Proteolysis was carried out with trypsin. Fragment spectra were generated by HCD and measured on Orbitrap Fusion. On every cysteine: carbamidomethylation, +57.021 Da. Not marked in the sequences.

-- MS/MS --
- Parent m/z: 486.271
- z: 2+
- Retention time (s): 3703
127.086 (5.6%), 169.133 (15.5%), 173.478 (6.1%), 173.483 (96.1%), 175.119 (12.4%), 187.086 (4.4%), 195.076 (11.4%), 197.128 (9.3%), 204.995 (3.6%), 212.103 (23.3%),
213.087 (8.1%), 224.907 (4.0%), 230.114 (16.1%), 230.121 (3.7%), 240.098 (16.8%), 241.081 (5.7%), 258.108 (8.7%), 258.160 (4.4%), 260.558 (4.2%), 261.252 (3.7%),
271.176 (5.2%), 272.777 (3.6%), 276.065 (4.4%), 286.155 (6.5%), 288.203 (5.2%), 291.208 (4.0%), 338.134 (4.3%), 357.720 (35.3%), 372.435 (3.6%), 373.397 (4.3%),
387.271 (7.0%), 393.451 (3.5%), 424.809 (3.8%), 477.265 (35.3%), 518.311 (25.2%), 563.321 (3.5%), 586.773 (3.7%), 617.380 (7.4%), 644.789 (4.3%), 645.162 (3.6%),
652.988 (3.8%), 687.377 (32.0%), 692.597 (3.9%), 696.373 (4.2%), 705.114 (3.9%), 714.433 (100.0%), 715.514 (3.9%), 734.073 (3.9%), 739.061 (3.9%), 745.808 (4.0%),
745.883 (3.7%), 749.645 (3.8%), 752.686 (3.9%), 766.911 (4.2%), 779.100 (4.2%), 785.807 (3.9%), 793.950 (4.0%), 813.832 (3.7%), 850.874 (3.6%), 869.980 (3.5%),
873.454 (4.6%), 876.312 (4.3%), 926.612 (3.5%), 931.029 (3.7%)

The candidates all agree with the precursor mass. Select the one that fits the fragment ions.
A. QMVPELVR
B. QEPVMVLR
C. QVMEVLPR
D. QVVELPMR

B; QEPVMVLR.

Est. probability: 0.99
Peak labels:
mz,ion
169.133,int(PV-CO)
175.119,y1
197.128,int(PV)
230.114,a2
240.098,b2-H2O
241.081,b2-NH3
258.108,b2
271.176,y2-NH3
288.203,y2
338.134,b3-NH3
357.720,y6²⁺
387.271,y3
477.265,parent-H2O²⁺
518.311,y4
617.380,y5
714.433,y6